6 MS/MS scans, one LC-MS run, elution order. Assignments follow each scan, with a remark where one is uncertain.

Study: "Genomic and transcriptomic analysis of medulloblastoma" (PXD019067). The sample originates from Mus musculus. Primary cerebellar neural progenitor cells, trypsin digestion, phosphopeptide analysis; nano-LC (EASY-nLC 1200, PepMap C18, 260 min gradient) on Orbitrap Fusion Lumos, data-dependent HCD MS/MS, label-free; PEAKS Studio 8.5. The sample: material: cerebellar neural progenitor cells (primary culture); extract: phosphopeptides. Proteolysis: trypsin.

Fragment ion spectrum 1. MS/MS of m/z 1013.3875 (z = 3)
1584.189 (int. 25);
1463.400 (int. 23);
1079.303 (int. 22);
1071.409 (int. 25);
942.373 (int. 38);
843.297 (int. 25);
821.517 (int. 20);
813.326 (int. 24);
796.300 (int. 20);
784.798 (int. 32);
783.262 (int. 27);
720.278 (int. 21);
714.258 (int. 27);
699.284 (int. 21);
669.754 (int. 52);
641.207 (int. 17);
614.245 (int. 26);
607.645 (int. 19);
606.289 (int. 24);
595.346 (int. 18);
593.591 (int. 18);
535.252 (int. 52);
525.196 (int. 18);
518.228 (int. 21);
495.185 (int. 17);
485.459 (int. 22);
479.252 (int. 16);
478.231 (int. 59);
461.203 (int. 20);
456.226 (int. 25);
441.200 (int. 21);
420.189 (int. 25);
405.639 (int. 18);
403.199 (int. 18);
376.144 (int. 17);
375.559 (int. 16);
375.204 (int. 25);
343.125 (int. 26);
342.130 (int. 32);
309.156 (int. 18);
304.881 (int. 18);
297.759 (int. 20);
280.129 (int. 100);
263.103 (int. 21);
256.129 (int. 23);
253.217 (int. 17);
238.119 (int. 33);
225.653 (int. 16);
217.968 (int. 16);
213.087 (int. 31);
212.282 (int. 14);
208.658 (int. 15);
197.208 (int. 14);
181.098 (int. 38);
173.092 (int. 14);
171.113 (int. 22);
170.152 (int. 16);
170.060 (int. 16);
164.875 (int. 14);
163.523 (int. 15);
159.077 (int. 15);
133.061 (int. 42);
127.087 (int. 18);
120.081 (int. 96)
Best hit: VPDEEENEESDTETSTSDS[Phospho]AAEAGPTFN
How sure: outside chance, 25%
Lower-ranked matches: VPDEEENEESDTETSTS[Phospho]DSAAEAGPTFN - outside chance, 20%; VPDEEENEESDTETS[Phospho]TSDSAAEAGPTFN - outside chance, 15%; VPDEEENEES[Phospho]DTETSTSDSAAEAGPTFN - outside chance, 10%
Positional isomers that this scan does not fully resolve.
Assigned peaks, taking the likeliest candidate:
1584.189 (int. 25) ?;
1463.400 (int. 23) ?;
1079.303 (int. 22) ?;
1071.409 (int. 25) b9;
942.373 (int. 38) b8;
843.297 (int. 25) ?;
821.517 (int. 20) ?;
813.326 (int. 24) b7;
796.300 (int. 20) b7-NH3;
784.798 (int. 32) ?;
783.262 (int. 27) ?;
720.278 (int. 21) ?;
714.258 (int. 27) internal PDEEEN;
699.284 (int. 21) b6;
669.754 (int. 52) ?;
641.207 (int. 17) ?;
614.245 (int. 26) ?;
607.645 (int. 19) ?;
606.289 (int. 24) y6;
595.346 (int. 18) ?;
593.591 (int. 18) ?;
535.252 (int. 52) y5;
525.196 (int. 18) ?;
518.228 (int. 21) y5-NH3;
495.185 (int. 17) ?;
485.459 (int. 22) ?;
479.252 (int. 16) ?;
478.231 (int. 59) y4;
461.203 (int. 20) y4-NH3;
456.226 (int. 25) ?;
441.200 (int. 21) b4;
420.189 (int. 25) ?;
405.639 (int. 18) ?;
403.199 (int. 18) internal GPTF;
376.144 (int. 17) ?;
375.559 (int. 16) ?;
375.204 (int. 25) ?;
343.125 (int. 26) ?;
342.130 (int. 32) internal PDE;
309.156 (int. 18) ?;
304.881 (int. 18) ?;
297.759 (int. 20) ?;
280.129 (int. 100) y2;
263.103 (int. 21) y2-NH3;
256.129 (int. 23) internal GPT;
253.217 (int. 17) ?;
238.119 (int. 33) internal GPT-H2O;
225.653 (int. 16) ?;
217.968 (int. 16) ?;
213.087 (int. 31) ?;
212.282 (int. 14) ?;
208.658 (int. 15) ?;
197.208 (int. 14) ?;
181.098 (int. 38) ?;
173.092 (int. 14) ?;
171.113 (int. 22) ?;
170.152 (int. 16) ?;
170.060 (int. 16) ?;
164.875 (int. 14) ?;
163.523 (int. 15) ?;
159.077 (int. 15) ?;
133.061 (int. 42) y1;
127.087 (int. 18) ?;
120.081 (int. 96) imm(F)

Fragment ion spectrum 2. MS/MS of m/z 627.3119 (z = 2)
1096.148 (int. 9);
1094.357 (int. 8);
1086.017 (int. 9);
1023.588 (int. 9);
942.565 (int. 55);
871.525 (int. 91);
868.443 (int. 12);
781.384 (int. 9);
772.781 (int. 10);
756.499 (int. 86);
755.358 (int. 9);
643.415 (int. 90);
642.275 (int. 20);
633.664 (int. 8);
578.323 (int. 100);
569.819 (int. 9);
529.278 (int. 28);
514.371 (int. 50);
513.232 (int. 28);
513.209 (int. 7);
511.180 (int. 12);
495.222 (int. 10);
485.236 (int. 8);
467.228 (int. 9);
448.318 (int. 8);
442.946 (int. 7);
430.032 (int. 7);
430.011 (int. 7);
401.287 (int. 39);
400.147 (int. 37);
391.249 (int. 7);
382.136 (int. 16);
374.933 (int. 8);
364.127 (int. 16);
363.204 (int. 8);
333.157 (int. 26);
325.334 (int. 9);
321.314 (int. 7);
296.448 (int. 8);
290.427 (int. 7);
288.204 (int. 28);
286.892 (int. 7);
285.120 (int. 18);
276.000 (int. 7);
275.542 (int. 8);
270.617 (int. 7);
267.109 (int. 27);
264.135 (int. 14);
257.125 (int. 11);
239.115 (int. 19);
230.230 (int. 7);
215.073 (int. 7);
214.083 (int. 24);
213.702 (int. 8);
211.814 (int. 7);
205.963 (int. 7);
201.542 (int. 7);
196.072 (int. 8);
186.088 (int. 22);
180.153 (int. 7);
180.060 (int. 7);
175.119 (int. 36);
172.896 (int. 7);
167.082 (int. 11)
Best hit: GSS[Phospho]ADLELLLR
How sure: uncertain, 50%
Lower-ranked matches: GS[Phospho]SADLELLLR - uncertain, 45%
Positional isomers that this scan does not fully resolve.
Assigned peaks, taking the likeliest candidate:
1096.148 (int. 9) ?;
1094.357 (int. 8) ?;
1086.017 (int. 9) ?;
1023.588 (int. 9) ?;
942.565 (int. 55) y8;
871.525 (int. 91) y7;
868.443 (int. 12) b9-H3PO4;
781.384 (int. 9) ?;
772.781 (int. 10) ?;
756.499 (int. 86) y6;
755.358 (int. 9) b8-H3PO4;
643.415 (int. 90) y5;
642.275 (int. 20) b7-H3PO4;
633.664 (int. 8) ?;
578.323 (int. 100) precursor-H3PO4^2;
569.819 (int. 9) ?;
529.278 (int. 28) ?;
514.371 (int. 50) y4;
513.232 (int. 28) b6-H3PO4;
513.209 (int. 7) ?;
511.180 (int. 12) ?;
495.222 (int. 10) ?;
485.236 (int. 8) ?;
467.228 (int. 9) ?;
448.318 (int. 8) ?;
442.946 (int. 7) ?;
430.032 (int. 7) ?;
430.011 (int. 7) ?;
401.287 (int. 39) y3;
400.147 (int. 37) b5-H3PO4;
391.249 (int. 7) ?;
382.136 (int. 16) ?;
374.933 (int. 8) ?;
364.127 (int. 16) ?;
363.204 (int. 8) ?;
333.157 (int. 26) ?;
325.334 (int. 9) ?;
321.314 (int. 7) ?;
296.448 (int. 8) ?;
290.427 (int. 7) ?;
288.204 (int. 28) y2;
286.892 (int. 7) ?;
285.120 (int. 18) b4-H3PO4;
276.000 (int. 7) ?;
275.542 (int. 8) ?;
270.617 (int. 7) ?;
267.109 (int. 27) ?;
264.135 (int. 14) ?;
257.125 (int. 11) ?;
239.115 (int. 19) ?;
230.230 (int. 7) ?;
215.073 (int. 7) ?;
214.083 (int. 24) b3-H3PO4;
213.702 (int. 8) ?;
211.814 (int. 7) ?;
205.963 (int. 7) ?;
201.542 (int. 7) ?;
196.072 (int. 8) ?;
186.088 (int. 22) ?;
180.153 (int. 7) ?;
180.060 (int. 7) ?;
175.119 (int. 36) y1;
172.896 (int. 7) ?;
167.082 (int. 11) ?

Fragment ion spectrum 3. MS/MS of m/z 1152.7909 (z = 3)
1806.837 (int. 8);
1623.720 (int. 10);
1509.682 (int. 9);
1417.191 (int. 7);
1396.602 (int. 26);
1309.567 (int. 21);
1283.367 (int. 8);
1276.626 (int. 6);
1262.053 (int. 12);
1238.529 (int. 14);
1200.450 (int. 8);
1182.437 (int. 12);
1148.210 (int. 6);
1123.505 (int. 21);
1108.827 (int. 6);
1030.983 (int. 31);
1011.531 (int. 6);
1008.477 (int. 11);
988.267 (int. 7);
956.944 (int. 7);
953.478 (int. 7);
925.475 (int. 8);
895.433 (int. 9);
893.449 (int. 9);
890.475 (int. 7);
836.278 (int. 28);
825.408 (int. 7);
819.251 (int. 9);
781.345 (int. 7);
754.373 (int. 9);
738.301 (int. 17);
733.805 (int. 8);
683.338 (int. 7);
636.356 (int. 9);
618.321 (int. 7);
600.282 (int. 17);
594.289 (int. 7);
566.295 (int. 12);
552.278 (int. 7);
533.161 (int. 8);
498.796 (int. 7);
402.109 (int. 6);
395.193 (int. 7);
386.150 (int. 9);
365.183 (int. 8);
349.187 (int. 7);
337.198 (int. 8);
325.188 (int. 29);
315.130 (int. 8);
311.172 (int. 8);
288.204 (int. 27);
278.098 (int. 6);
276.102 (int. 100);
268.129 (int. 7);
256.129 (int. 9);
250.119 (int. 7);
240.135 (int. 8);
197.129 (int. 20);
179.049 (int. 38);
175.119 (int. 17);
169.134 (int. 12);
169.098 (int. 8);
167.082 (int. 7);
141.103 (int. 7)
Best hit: C[Carbamidomethyl]DGS[Phospho]PRT[Phospho]PPST[Phospho]PPATANLSADDDFQNTDLR
How sure: uncertain, 55%
Lower-ranked matches: C[Carbamidomethyl]DGS[Phospho]PRT[Phospho]PPS[Phospho]TPPATANLSADDDFQNTDLR - outside chance, 25%
Positional isomers that this scan does not fully resolve.
Assigned peaks, taking the likeliest candidate:
1806.837 (int. 8) ?;
1623.720 (int. 10) y14;
1509.682 (int. 9) y13;
1417.191 (int. 7) ?;
1396.602 (int. 26) y12;
1309.567 (int. 21) y11;
1283.367 (int. 8) ?;
1276.626 (int. 6) ?;
1262.053 (int. 12) y23^2;
1238.529 (int. 14) y10;
1200.450 (int. 8) ?;
1182.437 (int. 12) ?;
1148.210 (int. 6) ?;
1123.505 (int. 21) y9;
1108.827 (int. 6) ?;
1030.983 (int. 31) y19^2;
1011.531 (int. 6) ?;
1008.477 (int. 11) y8;
988.267 (int. 7) ?;
956.944 (int. 7) ?;
953.478 (int. 7) ?;
925.475 (int. 8) ?;
895.433 (int. 9) ?;
893.449 (int. 9) y7;
890.475 (int. 7) ?;
836.278 (int. 28) b7-H3PO4;
825.408 (int. 7) ?;
819.251 (int. 9) ?;
781.345 (int. 7) ?;
754.373 (int. 9) ?;
738.301 (int. 17) ?;
733.805 (int. 8) ?;
683.338 (int. 7) ?;
636.356 (int. 9) ?;
618.321 (int. 7) y5;
600.282 (int. 17) ?;
594.289 (int. 7) ?;
566.295 (int. 12) ?;
552.278 (int. 7) internal PPATAN;
533.161 (int. 8) ?;
498.796 (int. 7) ?;
402.109 (int. 6) b4-H3PO4;
395.193 (int. 7) ?;
386.150 (int. 9) ?;
365.183 (int. 8) y6-NH3^2;
349.187 (int. 7) ?;
337.198 (int. 8) ?;
325.188 (int. 29) ?;
315.130 (int. 8) ?;
311.172 (int. 8) ?;
288.204 (int. 27) y2;
278.098 (int. 6) ?;
276.102 (int. 100) ?;
268.129 (int. 7) ?;
256.129 (int. 9) ?;
250.119 (int. 7) ?;
240.135 (int. 8) ?;
197.129 (int. 20) ?;
179.049 (int. 38) ?;
175.119 (int. 17) y1;
169.134 (int. 12) ?;
169.098 (int. 8) ?;
167.082 (int. 7) ?;
141.103 (int. 7) ?

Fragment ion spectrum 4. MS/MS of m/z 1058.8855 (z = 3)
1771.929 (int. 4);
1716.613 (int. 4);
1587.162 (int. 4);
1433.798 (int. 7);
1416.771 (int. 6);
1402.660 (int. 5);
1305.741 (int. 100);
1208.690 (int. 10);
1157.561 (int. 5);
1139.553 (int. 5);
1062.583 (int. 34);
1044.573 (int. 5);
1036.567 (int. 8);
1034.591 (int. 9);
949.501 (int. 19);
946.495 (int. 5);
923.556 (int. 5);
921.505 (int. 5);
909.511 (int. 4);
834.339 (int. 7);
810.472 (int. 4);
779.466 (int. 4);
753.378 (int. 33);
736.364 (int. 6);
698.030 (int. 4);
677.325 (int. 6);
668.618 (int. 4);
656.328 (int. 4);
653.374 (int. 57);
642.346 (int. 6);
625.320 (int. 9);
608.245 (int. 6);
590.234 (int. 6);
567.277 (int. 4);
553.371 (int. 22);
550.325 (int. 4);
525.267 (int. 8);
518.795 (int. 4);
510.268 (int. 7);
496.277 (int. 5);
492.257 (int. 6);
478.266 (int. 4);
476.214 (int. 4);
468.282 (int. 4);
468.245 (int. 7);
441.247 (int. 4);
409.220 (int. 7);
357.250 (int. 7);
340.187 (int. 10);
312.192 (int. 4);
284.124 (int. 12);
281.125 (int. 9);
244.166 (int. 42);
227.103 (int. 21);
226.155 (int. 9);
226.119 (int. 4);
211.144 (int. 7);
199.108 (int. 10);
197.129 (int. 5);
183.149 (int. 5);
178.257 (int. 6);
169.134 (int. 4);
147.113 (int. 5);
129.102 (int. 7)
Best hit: S[Phospho]PNKTPEPLISTGPELQPPTSIEQPVIPK
How sure: secure, 98%
Lower-ranked matches: none
Monoisotopic mass: 3173.6261 Da; Cleavages seen: 13 of 28
Assigned peaks:
1771.929 (int. 4) b17-H3PO4;
1716.613 (int. 4) ?;
1587.162 (int. 4) ?;
1433.798 (int. 7) y13;
1416.771 (int. 6) y13-NH3;
1402.660 (int. 5) b13;
1305.741 (int. 100) y12;
1208.690 (int. 10) y11;
1157.561 (int. 5) b10;
1139.553 (int. 5) b10-H2O;
1062.583 (int. 34) ?;
1044.573 (int. 5) ?;
1036.567 (int. 8) ?;
1034.591 (int. 9) ?;
949.501 (int. 19) ?;
946.495 (int. 5) b9-H3PO4;
923.556 (int. 5) y8;
921.505 (int. 5) ?;
909.511 (int. 4) ?;
834.339 (int. 7) b7;
810.472 (int. 4) y7;
779.466 (int. 4) ?;
753.378 (int. 33) ?;
736.364 (int. 6) b7-H3PO4;
698.030 (int. 4) ?;
677.325 (int. 6) ?;
668.618 (int. 4) ?;
656.328 (int. 4) internal PTSIEQ;
653.374 (int. 57) y12^2;
642.346 (int. 6) ?;
625.320 (int. 9) internal PPTSIE;
608.245 (int. 6) b5;
590.234 (int. 6) b5-H2O;
567.277 (int. 4) ?;
553.371 (int. 22) y5;
550.325 (int. 4) internal PEPLI;
525.267 (int. 8) ?;
518.795 (int. 4) ?;
510.268 (int. 7) b5-H3PO4;
496.277 (int. 5) internal PPTSI;
492.257 (int. 6) ?;
478.266 (int. 4) ?;
476.214 (int. 4) ?;
468.282 (int. 4) ?;
468.245 (int. 7) internal PELQ;
441.247 (int. 4) internal PNKT;
409.220 (int. 7) b4-H3PO4;
357.250 (int. 7) y3;
340.187 (int. 10) internal EPL;
312.192 (int. 4) ?;
284.124 (int. 12) internal GPE;
281.125 (int. 9) b3-H3PO4;
244.166 (int. 42) y2;
227.103 (int. 21) internal PE;
226.155 (int. 9) y2-H2O;
226.119 (int. 4) internal QP;
211.144 (int. 7) internal PL;
199.108 (int. 10) internal TP;
197.129 (int. 5) internal PV;
183.149 (int. 5) internal PL-CO;
178.257 (int. 6) ?;
169.134 (int. 4) internal PV-CO;
147.113 (int. 5) y1;
129.102 (int. 7) y1-H2O

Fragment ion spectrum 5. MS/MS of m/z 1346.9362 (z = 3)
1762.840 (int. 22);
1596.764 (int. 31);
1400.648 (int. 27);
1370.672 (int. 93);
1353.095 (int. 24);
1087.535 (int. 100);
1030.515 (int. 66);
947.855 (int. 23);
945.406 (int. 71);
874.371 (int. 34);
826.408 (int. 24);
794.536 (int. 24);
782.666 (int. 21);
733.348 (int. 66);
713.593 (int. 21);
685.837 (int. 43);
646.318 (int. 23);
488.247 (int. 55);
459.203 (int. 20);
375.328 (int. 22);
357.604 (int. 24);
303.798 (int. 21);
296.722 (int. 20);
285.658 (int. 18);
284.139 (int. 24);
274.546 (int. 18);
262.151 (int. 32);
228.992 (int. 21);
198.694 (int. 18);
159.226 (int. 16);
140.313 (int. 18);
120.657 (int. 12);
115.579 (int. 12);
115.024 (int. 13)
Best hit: HSSFADTGAAPSALSPES[Phospho]PVLATS[Phospho]PEPWGPSLSASPESR isolated at M+1
How sure: uncertain, 50%
Lower-ranked matches: HSSFADTGAAPSALS[Phospho]PESPVLATS[Phospho]PEPWGPSLSASPESR isolated at M+1 - outside chance, 10%; HSSFADTGAAPSALS[Phospho]PES[Phospho]PVLATSPEPWGPSLSASPESR isolated at M+1 - outside chance, 5%; HSSFADTGAAPSALSPES[Phospho]PVLAT[Phospho]SPEPWGPSLSASPESR isolated at M+1 - outside chance, 5%
Positional isomers that this scan does not fully resolve.
Assigned peaks, taking the likeliest candidate:
1762.840 (int. 22) ?;
1596.764 (int. 31) y15;
1400.648 (int. 27) b15;
1370.672 (int. 93) y13;
1353.095 (int. 24) ?;
1087.535 (int. 100) y11;
1030.515 (int. 66) y10;
947.855 (int. 23) ?;
945.406 (int. 71) b10;
874.371 (int. 34) b9;
826.408 (int. 24) ?;
794.536 (int. 24) ?;
782.666 (int. 21) ?;
733.348 (int. 66) y7;
713.593 (int. 21) ?;
685.837 (int. 43) y13^2;
646.318 (int. 23) y6;
488.247 (int. 55) y4;
459.203 (int. 20) b4;
375.328 (int. 22) ?;
357.604 (int. 24) ?;
303.798 (int. 21) ?;
296.722 (int. 20) ?;
285.658 (int. 18) ?;
284.139 (int. 24) a3;
274.546 (int. 18) ?;
262.151 (int. 32) y2;
228.992 (int. 21) ?;
198.694 (int. 18) ?;
159.226 (int. 16) ?;
140.313 (int. 18) ?;
120.657 (int. 12) ?;
115.579 (int. 12) ?;
115.024 (int. 13) ?

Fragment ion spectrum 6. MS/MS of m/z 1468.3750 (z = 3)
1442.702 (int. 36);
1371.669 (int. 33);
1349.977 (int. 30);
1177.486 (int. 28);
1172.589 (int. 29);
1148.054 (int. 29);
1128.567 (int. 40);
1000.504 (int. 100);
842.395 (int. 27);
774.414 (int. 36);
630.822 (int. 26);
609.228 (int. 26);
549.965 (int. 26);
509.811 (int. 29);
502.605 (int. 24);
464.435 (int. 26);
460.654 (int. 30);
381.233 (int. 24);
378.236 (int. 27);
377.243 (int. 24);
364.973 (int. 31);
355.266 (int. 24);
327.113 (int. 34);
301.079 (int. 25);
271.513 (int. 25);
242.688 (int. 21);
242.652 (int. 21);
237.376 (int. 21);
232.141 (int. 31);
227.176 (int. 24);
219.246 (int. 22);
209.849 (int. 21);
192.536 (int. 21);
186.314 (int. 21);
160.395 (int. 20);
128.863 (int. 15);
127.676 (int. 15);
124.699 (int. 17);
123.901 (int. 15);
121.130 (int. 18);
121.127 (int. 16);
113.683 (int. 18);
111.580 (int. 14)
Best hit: LLEPC[Carbamidomethyl]S[Phospho]PIPILTDAHELQPQAEGIQEAGWQPEAGTEALGR isolated at M+1
How sure: uncertain, 50%
Lower-ranked matches: LLEPC[Carbamidomethyl]SPIPILT[Phospho]DAHELQPQAEGIQEAGWQPEAGTEALGR isolated at M+1 - outside chance, 5%; LLEPC[Carbamidomethyl]S[Phospho]PIPILTDAHELQ[Deamidated]PQAEGIQEAGWQPEAGTEALGR - outside chance, 5%
Assigned peaks, taking the likeliest candidate:
1442.702 (int. 36) y14;
1371.669 (int. 33) y13;
1349.977 (int. 30) ?;
1177.486 (int. 28) ?;
1172.589 (int. 29) ?;
1148.054 (int. 29) y22^2;
1128.567 (int. 40) y11;
1000.504 (int. 100) y10;
842.395 (int. 27) ?;
774.414 (int. 36) y8;
630.822 (int. 26) ?;
609.228 (int. 26) ?;
549.965 (int. 26) ?;
509.811 (int. 29) ?;
502.605 (int. 24) ?;
464.435 (int. 26) ?;
460.654 (int. 30) ?;
381.233 (int. 24) ?;
378.236 (int. 27) ?;
377.243 (int. 24) ?;
364.973 (int. 31) ?;
355.266 (int. 24) ?;
327.113 (int. 34) ?;
301.079 (int. 25) ?;
271.513 (int. 25) ?;
242.688 (int. 21) ?;
242.652 (int. 21) ?;
237.376 (int. 21) ?;
232.141 (int. 31) y2;
227.176 (int. 24) b2;
219.246 (int. 22) ?;
209.849 (int. 21) ?;
192.536 (int. 21) ?;
186.314 (int. 21) ?;
160.395 (int. 20) ?;
128.863 (int. 15) ?;
127.676 (int. 15) ?;
124.699 (int. 17) ?;
123.901 (int. 15) ?;
121.130 (int. 18) ?;
121.127 (int. 16) ?;
113.683 (int. 18) ?;
111.580 (int. 14) ?